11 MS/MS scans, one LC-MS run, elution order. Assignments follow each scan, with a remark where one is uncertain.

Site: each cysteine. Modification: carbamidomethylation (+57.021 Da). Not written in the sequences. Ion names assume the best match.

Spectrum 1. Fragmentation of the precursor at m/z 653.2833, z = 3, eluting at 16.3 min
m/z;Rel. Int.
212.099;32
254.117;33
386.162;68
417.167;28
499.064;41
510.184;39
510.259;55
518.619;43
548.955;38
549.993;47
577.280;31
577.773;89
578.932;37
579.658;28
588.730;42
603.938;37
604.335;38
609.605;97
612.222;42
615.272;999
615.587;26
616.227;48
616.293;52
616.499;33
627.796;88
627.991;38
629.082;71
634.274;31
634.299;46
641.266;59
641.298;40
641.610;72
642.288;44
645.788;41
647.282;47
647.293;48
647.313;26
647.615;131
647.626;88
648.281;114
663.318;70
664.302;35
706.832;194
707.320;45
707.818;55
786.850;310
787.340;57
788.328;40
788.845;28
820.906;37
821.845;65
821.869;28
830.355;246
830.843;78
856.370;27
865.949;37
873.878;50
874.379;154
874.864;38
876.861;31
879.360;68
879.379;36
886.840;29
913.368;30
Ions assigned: {"b5": 386.16, "y10^2": 577.28, "y17^3": 615.27, "y11^2": 627.80, "parent-H2O^3": 647.28, "parent-NH3^3": 647.62, "y12^2": 663.32, "y13^2": 706.83, "y6-H2O": 707.32, "y14^2": 786.85, "y15-NH3^2": 821.85, "y15^2": 830.36, "y16^2": 873.88}
Putative peptide: GGPSSCSATGTNRSDQYGR - 90%
Mass error: -3.2 ppm; Bond coverage: 8 of 18; Taxon: Achromobacter lyticus; Order not shown by the fragments: G10-R19

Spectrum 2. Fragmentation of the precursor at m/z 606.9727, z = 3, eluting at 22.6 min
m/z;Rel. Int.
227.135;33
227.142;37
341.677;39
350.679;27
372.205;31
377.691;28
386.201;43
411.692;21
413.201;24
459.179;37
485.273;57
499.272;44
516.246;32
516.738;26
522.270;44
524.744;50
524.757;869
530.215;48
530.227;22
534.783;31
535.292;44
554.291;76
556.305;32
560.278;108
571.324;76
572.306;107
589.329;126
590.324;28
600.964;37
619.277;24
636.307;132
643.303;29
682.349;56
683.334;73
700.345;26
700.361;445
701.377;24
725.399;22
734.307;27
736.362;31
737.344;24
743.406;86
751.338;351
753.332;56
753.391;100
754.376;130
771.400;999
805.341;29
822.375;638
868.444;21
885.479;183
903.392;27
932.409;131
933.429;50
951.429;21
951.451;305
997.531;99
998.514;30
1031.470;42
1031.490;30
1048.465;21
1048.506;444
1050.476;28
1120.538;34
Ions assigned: nothing assigned
Putative peptide: no peptide assigned

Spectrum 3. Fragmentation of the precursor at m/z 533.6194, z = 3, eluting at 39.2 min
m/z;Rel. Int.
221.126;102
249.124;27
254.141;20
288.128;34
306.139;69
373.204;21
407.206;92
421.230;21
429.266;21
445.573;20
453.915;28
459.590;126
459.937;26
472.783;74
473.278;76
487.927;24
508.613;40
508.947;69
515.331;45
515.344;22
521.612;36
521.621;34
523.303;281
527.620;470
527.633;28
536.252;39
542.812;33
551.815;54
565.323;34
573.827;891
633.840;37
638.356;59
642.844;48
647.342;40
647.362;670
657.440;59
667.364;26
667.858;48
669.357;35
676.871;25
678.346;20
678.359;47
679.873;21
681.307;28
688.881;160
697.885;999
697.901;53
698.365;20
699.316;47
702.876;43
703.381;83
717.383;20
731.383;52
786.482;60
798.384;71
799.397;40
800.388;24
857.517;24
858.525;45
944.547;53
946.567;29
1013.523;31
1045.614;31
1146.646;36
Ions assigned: {"internal-FT-CO": 221.13, "internal-FT": 249.12, "y7^2": 429.27, "y8^2": 472.78, "y4": 515.33, "y9^2": 523.30, "parent-H2O^3": 527.62, "b5-H2O": 536.25, "y10-NH3^2": 565.32, "y10^2": 573.83, "y11-H2O^2": 638.36, "y11^2": 647.36, "y5": 657.44, "y12-H2O^2": 688.88, "y12^2": 697.89, "y6": 786.48, "y7": 857.52, "y8": 944.55, "y9": 1045.61, "y10": 1146.65}
Putative peptide: GFTFTTSAEK[Methyl]QIVR - 85%
Mass error: -6.3 ppm; Bond coverage: 9 of 13; Taxon: Candidatus Lokiarchaeum; Order not shown by the fragments: G1-F2, Q11-R14

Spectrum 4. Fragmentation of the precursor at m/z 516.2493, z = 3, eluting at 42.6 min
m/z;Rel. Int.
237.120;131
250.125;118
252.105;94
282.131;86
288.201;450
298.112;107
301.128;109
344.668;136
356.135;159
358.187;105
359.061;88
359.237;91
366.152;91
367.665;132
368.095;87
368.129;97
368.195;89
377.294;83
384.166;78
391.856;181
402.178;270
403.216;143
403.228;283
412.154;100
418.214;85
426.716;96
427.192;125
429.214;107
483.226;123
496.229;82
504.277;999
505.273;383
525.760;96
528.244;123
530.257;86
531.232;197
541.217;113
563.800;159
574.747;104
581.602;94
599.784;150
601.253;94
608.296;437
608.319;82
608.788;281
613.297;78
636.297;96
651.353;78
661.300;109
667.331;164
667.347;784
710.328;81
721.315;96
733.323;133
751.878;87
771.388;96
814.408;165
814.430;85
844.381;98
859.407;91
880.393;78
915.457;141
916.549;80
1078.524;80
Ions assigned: {"y2": 288.20, "internal-HYT-H2O": 384.17, "internal-HYT": 402.18, "y3": 403.23, "y4": 504.28, "y9-NH3^2": 599.78, "y9^2": 608.30, "y5": 667.35, "b5": 733.32, "y6": 814.41, "b6": 880.39, "y7": 915.46, "y8": 1078.52}
Putative peptide: IW[Dioxidation]HYTFYTDLR - 90%
Mass error: +0.5 ppm; Bond coverage: 8 of 10; Taxon: Candidatus Lokiarchaeum; Order not shown by the fragments: I1-W2, L10-R11

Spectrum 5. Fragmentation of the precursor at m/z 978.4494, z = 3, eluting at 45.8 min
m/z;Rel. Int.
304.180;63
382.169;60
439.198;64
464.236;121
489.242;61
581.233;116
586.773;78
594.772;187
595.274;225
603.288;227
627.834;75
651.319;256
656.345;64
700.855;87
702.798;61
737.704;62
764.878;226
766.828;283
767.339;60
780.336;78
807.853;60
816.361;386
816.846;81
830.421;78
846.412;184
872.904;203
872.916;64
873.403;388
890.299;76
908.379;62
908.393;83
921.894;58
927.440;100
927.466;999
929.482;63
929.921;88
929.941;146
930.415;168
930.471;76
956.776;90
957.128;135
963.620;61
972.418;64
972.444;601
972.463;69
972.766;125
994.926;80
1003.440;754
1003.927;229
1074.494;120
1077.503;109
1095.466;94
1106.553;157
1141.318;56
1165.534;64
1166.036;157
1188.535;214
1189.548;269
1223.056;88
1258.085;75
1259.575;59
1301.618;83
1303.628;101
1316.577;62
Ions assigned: nothing assigned
Putative peptide: not identified

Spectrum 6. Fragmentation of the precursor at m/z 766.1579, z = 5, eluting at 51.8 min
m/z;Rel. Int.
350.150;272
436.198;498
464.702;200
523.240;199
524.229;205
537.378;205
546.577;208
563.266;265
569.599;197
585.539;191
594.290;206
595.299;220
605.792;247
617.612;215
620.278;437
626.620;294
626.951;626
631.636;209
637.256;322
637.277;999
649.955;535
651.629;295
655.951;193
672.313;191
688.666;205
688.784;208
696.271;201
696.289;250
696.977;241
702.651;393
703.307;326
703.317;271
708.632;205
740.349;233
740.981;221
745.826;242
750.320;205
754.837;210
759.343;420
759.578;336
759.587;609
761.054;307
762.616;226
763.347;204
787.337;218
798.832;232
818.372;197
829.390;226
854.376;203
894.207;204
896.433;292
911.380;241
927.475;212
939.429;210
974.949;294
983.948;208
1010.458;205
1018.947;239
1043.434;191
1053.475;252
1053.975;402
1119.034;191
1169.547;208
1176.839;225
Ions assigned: nothing assigned
Putative peptide: no reliable match

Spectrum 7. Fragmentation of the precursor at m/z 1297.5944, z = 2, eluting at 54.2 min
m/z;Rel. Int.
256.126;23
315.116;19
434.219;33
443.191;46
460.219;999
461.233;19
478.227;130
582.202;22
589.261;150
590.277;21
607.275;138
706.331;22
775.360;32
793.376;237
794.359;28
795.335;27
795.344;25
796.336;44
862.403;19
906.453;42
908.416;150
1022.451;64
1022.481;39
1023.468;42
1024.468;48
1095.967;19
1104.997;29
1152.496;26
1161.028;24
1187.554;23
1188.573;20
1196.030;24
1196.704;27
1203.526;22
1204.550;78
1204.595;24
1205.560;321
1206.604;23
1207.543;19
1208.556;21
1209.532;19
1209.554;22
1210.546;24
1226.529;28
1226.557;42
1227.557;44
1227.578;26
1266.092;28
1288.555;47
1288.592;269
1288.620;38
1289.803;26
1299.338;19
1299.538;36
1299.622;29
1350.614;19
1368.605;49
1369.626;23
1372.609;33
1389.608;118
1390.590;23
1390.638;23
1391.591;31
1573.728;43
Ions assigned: nothing assigned
Putative peptide: no reliable match

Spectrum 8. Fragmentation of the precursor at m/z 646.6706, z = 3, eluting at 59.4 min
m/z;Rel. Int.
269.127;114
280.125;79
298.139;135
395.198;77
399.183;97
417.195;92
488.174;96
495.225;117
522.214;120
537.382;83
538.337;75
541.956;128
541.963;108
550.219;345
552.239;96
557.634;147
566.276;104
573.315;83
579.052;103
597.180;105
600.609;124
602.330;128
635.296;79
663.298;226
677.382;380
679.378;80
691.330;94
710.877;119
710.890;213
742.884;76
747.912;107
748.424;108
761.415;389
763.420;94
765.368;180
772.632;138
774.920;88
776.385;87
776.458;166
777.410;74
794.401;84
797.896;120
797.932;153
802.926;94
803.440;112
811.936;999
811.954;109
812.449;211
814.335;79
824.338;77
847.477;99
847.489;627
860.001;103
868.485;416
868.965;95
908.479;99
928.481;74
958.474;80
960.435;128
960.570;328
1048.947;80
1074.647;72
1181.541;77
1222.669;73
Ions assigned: {"b3-H2O": 298.14, "b4-H2O": 399.18, "b4": 417.20, "y5-NH3": 573.32, "y6": 677.38, "y12^2": 710.89, "y13^2": 761.42, "y7": 776.46, "y14-H2O^2": 802.93, "y14^2": 811.94, "y8": 847.49, "y15^2": 868.49, "b8-H2O": 960.44, "y9": 960.57}
Putative peptide: DSITTW[Dioxidation]EILAVSLSDKK - 85%
Mass error: -4.8 ppm; Bond coverage: 8 of 16; Taxon: Bos taurus; Order not shown by the fragments: D1-S2, W6-I8, S12-K17

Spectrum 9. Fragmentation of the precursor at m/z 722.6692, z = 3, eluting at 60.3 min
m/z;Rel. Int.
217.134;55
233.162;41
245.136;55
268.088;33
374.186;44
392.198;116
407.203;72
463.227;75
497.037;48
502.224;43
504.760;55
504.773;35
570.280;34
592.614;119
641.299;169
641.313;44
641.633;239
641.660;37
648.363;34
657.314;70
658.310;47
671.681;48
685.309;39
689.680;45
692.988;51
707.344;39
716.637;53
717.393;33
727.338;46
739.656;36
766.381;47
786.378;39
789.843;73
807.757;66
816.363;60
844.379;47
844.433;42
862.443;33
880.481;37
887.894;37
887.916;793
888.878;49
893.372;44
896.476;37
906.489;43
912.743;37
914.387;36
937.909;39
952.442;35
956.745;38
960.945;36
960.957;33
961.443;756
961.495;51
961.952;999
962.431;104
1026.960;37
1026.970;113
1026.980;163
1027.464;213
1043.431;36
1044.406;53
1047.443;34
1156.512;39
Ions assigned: {"a2": 217.13, "b2": 245.14, "b3-H2O": 374.19, "b3": 392.20, "y3": 407.20, "y13^2": 789.84, "y15^2": 887.92, "y7": 914.39, "y16-H2O^2": 952.44, "y16^2": 961.44, "y16^2 iso1": 961.95, "y17^2": 1026.96, "y8": 1043.43, "y9": 1156.51}
Putative peptide: LMFPVEHGVIEDW[Trp->Kynurenin]MAMEK - 30%

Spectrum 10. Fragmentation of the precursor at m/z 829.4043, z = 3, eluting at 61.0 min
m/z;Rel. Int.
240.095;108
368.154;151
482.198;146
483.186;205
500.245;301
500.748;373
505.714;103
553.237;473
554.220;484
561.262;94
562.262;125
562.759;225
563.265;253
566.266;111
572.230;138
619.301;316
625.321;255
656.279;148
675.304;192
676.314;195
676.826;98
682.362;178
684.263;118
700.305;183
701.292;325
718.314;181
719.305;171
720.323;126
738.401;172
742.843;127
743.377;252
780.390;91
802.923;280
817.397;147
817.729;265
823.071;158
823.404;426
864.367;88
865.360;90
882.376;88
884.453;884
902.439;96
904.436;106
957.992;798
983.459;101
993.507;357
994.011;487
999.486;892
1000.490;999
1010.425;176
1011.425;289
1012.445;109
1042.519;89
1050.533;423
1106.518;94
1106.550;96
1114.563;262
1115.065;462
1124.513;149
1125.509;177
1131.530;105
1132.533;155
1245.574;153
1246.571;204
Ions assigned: {"b2-H2O": 240.10, "b3-H2O": 368.15, "b4-H2O": 482.20, "b4-NH3": 483.19, "y8^2": 500.25, "y8^2 iso1": 500.75, "b5-H2O": 553.24, "b5-NH3": 554.22, "y4": 561.26, "y4 iso1": 562.26, "y10^2": 625.32, "y5": 675.30, "y5 iso1": 676.31, "b6-H2O": 700.31, "b6-NH3": 701.29, "b6": 718.31, "y12^2": 738.40, "y18^3": 743.38, "y13^2": 802.92, "parent-H2O^3": 823.07, "parent-NH3^3": 823.40, "y14^2": 884.45, "y7": 902.44, "y15^2": 957.99, "y16^2": 993.51, "y16^2 iso1": 994.01, "y8": 999.49, "y8 iso1": 1000.49, "b8": 1010.43, "b8 iso1": 1011.43, "y17^2": 1050.53, "y18^2": 1114.56, "y18^2 iso1": 1115.07}
Putative peptide: EQQNAFYEILHLPNLNEEQR as its M+1 isotope - 90%
Bond coverage: 12 of 19; Taxon: Staphylococcus aureus; Order not shown by the fragments: E1-Q2, H11-L12, N14-L15, E17-R20

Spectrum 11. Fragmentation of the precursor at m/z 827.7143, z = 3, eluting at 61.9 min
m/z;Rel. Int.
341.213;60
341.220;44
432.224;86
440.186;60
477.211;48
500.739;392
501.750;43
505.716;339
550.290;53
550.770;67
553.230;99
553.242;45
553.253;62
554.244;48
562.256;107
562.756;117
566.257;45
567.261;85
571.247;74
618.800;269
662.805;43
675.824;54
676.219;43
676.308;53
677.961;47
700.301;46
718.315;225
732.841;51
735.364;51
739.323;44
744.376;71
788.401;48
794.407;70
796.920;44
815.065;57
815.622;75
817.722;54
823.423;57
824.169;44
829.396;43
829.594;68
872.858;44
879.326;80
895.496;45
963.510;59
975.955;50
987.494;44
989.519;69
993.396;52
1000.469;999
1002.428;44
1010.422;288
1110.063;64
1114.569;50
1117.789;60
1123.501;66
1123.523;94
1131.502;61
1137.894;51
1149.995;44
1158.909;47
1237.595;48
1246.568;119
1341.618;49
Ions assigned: {"internal-ILN": 341.22, "y3": 432.22, "y8^2": 500.74, "b5-H2O": 553.24, "y9^2": 566.26, "b5": 571.25, "b6-H2O": 700.30, "b6": 718.32, "y6": 788.40, "b8-NH3": 993.40, "y8": 1000.47, "b8": 1010.42, "b9": 1123.50, "y9": 1131.50, "y11-NH3": 1341.62}
Putative peptide: EQQNAFYEILNMPN[Deamidated]LNEEQR - 70% or EQQNAFYEILNMPNLN[Deamidated]EEQR - 15%
Taxon: Staphylococcus aureus

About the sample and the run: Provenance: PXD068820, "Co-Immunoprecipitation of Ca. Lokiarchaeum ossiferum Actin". The specimen is from Candidatus Lokiarchaeum ossiferum. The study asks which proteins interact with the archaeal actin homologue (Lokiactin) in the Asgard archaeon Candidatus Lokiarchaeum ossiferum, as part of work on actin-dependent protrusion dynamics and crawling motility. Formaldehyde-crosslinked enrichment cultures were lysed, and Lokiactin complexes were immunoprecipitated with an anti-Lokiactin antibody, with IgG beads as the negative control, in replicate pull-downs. The proteins were cleaved with trypsin. For these measurements the instrument was timsTOF HT.